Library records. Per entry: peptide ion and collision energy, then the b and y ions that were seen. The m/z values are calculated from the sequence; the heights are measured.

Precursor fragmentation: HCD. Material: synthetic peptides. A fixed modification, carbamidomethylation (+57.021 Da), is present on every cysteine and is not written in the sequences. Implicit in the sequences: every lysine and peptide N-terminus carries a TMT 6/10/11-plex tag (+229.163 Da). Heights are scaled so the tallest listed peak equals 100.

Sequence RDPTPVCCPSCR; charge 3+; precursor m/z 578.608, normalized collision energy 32
1. 175.119:24 [y1]
2. 251.153:100 [b2 2+]
3. 335.150:3 [y2]
4. 350.203:29 [b4 2+]
5. 420.151:9 [y6 2+]
6. 448.264:18 [b6 2+]
7. 501.298:17 [b2]
8. 518.212:29 [y8 2+]
9. 519.234:45 [y4]
10. 528.279:17 [b7 2+]
11. 608.294:20 [b8 2+]
12. 679.265:25 [y5]
13. 699.399:8 [b4]
14. 700.337:13 [b10 2+]
15. 780.352:9 [b11 2+]
16. 839.296:59 [y6]
17. 895.520:5 [b6]
18. 938.364:10 [y7]
19. 1035.417:40 [y8]
20. 1233.517:34 [y10]

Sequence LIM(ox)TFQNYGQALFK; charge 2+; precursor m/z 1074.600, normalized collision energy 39
1. 343.254:100 [b1]
2. 376.276:81 [y1]
3. 456.338:65 [b2]
4. 523.344:54 [y2]
5. 603.374:9 [b3]
6. 636.428:29 [y3]
7. 704.421:6 [b4]
8. 707.465:26 [y4]
9. 835.524:8 [y5]
10. 851.490:5 [b5]
11. 892.545:23 [y6]
12. 979.548:5 [b6]
13. 1055.609:12 [y7]
14. 1093.591:4 [b7]
15. 1169.652:9 [y8]
16. 1297.710:3 [y9]
17. 1444.779:4 [y10]
18. 1545.826:3 [y11]

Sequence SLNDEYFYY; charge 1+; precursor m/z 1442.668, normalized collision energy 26
1. 317.202:5 [b1]
2. 430.286:7 [b2]
3. 544.329:9 [b3]
4. 659.356:56 [b4]
5. 788.399:53 [b5]
6. 951.462:80 [b6]
7. 1098.531:100 [b7]
8. 1261.594:78 [b8]

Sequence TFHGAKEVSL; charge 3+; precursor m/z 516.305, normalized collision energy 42
1. 110.071:94 [imm. H]
2. 132.102:7 [y1]
3. 219.134:9 [y2]
4. 308.176:59 [b3 2+]
5. 318.202:1 [y3]
6. 331.218:35 [b1]
7. 336.687:64 [b4 2+]
8. 372.206:21 [b5 2+]
9. 478.286:100 [b2]
10. 550.834:9 [b6 2+]
11. 615.356:34 [b7 2+]
12. 672.367:3 [b4]
13. 708.406:1 [b9 2+]
14. 743.404:3 [b5]
15. 804.503:3 [y5]
16. 932.561:4 [y7]

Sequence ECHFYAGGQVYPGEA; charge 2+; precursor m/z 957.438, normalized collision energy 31
1. 219.098:5 [y2]
2. 276.119:7 [y3]
3. 359.213:2 [b1]
4. 373.172:87 [y4]
5. 519.243:23 [b2]
6. 536.235:22 [y5]
7. 547.750:9 [b7 2+]
8. 576.261:18 [b8 2+]
9. 640.290:100 [b9 2+]
10. 656.302:18 [b3]
11. 689.824:34 [b10 2+]
12. 763.362:1 [y7]
13. 771.356:4 [b11 2+]
14. 803.371:22 [b4]
15. 966.434:16 [b5]
16. 1037.471:12 [b6]
17. 1094.493:5 [b7]
18. 1151.514:7 [b8]
19. 1279.573:19 [b9]
20. 1378.641:15 [b10]
21. 1541.704:10 [b11]

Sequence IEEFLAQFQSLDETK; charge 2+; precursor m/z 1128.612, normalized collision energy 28
1. 343.254:51 [b1]
2. 376.276:49 [y1]
3. 472.297:36 [b2]
4. 477.323:42 [y2]
5. 601.339:57 [b3]
6. 606.366:100 [y3]
7. 721.393:30 [y4]
8. 748.408:57 [b4]
9. 834.477:20 [y5]
10. 861.492:98 [b5]
11. 921.509:48 [y6]
12. 932.529:75 [b6]
13. 1049.568:38 [y7]
14. 1060.588:73 [b7]
15. 1196.636:51 [y8]
16. 1324.695:38 [y9]
17. 1335.715:27 [b9]
18. 1395.732:92 [y10]
19. 1508.816:28 [y11]

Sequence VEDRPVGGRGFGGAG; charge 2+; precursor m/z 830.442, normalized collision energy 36
1. 147.076:4 [y2]
2. 204.098:3 [y3]
3. 261.119:3 [y4]
4. 329.239:20 [b1]
5. 458.281:21 [b2]
6. 465.209:4 [y6]
7. 466.241:4 [y11 2+]
8. 520.290:3 [b8 2+]
9. 544.291:100 [y12 2+]
10. 573.308:86 [b3]
11. 598.341:19 [b9 2+]
12. 601.805:36 [y13 2+]
13. 621.310:3 [y7]
14. 626.852:4 [b10 2+]
15. 666.326:4 [y14 2+]
16. 729.409:24 [b4]
17. 735.353:11 [y9]
18. 757.407:6 [b13 2+]
19. 792.926:7 [b14 2+]
20. 834.422:4 [y10]
21. 931.474:63 [y11]
22. 1087.576:29 [y12]
23. 1202.603:5 [y13]

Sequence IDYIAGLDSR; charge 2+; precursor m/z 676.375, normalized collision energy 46
1. 175.119:28 [y1]
2. 262.151:100 [y2]
3. 343.254:11 [b1]
4. 377.178:2 [y3]
5. 458.281:68 [b2]
6. 547.283:2 [y5]
7. 618.321:4 [y6]
8. 621.345:36 [b3]
9. 731.405:2 [y7]
10. 734.429:13 [b4]
11. 805.466:6 [b5]
12. 862.487:6 [b6]
13. 894.468:10 [y8]
14. 1009.495:2 [y9]

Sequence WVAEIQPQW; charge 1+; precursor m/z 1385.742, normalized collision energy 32
1. 333.156:2 [y2]
2. 416.250:23 [b1]
3. 430.208:9 [y3]
4. 515.318:27 [b2]
5. 558.267:1 [y4]
6. 586.355:23 [b3]
7. 715.398:100 [b4]
8. 828.482:62 [b5]
9. 956.540:83 [b6]
10. 1053.593:1 [b7]
11. 1181.652:6 [b8]